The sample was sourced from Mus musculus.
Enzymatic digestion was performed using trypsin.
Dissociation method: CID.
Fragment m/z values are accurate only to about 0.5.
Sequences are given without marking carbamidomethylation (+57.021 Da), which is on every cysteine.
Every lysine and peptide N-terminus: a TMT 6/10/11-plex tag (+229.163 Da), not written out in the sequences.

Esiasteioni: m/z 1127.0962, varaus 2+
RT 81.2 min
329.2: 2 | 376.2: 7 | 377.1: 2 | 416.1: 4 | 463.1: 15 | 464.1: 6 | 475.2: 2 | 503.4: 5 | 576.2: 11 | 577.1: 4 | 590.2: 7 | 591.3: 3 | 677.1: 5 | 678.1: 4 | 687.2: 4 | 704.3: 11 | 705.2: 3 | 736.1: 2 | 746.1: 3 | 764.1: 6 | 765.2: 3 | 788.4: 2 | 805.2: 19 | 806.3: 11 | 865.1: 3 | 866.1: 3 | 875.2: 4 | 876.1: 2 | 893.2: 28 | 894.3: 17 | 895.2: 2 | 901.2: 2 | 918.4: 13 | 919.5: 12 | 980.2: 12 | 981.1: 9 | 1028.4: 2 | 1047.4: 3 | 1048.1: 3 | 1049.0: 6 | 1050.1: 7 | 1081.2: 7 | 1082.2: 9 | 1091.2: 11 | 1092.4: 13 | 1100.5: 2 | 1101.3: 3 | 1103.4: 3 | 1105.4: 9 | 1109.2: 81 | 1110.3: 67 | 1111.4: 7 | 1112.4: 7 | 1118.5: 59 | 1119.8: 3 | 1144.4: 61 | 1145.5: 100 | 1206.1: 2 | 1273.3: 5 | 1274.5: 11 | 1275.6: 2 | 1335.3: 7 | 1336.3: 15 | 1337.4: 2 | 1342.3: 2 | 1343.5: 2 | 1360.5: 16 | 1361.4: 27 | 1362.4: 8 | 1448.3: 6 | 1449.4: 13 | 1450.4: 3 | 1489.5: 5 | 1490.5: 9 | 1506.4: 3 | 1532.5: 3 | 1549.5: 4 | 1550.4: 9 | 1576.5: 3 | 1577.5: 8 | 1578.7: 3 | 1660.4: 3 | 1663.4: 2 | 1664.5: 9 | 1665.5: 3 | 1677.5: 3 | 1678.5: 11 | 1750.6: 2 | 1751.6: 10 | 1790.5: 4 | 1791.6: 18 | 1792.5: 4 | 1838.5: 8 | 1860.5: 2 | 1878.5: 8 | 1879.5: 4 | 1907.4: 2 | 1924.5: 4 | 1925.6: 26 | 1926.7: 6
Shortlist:
1. VSSSSSESEPELTQLSK | 99%
Modified residues: only the fixed ones | Formula: C89[13C]8H163N21[15N]2O37 | Calculated mass: 2252.1789 Da | Share of listed intensity explained: 48% | Bond coverage: 15 of 16 | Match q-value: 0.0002 | Source protein: Ankyrin-2 (Ank2, Q8C8R3) | Position in protein: 2619-2635 | Precursor neutral mass: 2252.178 Da | Order not fixed by the main ion series: S16-K17
Annotated peaks: 329.2 b1, 416.1 b2, 463.1 y2, 464.1 y2 iso1, 475.2 a3, 576.2 y3, 577.1 y3 iso1, 590.2 b4, 591.3 b4 iso1, 677.1 b5, 687.2 y4-17, 704.3 y4, 705.2 y4 iso1, 746.1 b6-18, 764.1 b6, 765.2 b6 iso1, 805.2 y5, 806.3 y5 iso1, 865.1 a7, 875.2 b7-18, 876.1 b7-18 iso1, 893.2 b7, 894.3 b7 iso1, 918.4 y6, 980.2 b8, 1047.4 y7, 1081.2 a9, 1091.2 b9-18, 1109.2 b9, 1110.3 b9 iso1, 1144.4 y8, 1335.3 b11, 1343.5 y10-17, 1360.5 y10, 1448.3 b12, 1489.5 y11, 1549.5 b13, 1576.5 y12, 1660.4 b14-17, 1677.5 b14, 1750.6 y14, 1790.5 b15, 1860.5 b16-17